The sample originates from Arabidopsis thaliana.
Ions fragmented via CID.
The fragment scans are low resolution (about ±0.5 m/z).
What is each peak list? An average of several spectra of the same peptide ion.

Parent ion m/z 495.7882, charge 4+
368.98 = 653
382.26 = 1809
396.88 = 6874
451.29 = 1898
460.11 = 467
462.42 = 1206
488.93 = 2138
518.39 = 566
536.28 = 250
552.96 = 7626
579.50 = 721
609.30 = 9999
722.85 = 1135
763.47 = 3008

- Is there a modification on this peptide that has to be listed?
  Yes. Present: an iTRAQ 8-plex tag on the N-terminus, carbamidomethylation on C1 and an iTRAQ 8-plex tag on K13.

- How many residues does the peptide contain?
  The peptide has 13 residues.

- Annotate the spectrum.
  451.29 [y1 +K[iTRAQ8plex]] | 396.88 [y4++ +GHF] | 488.93 [y6++ +AI] | 552.96 [y7++ +Q] | 368.98 [y7+++] | 609.30 [y8++ +I] | 722.85 [y11++ +GGI] | 536.28 [b2 +[iTRAQ8plex]-C[Carbamidomethyl]A] | 763.47 [b5 +GGI] | 382.26 [b5++] | 518.39 [b2-H2O]

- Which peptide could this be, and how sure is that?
  1) [iTRAQ8plex]-C[Carbamidomethyl]AGGIIQAIGHFK[iTRAQ8plex]	almost certain, 99%

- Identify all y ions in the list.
  y1, y4, y6, y7, y8 and y11.

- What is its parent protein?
  Probable sucrose-phosphatase 2 (SPP2, Q9SJ66), residues 248 to 260.

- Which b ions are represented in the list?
  b2 and b5.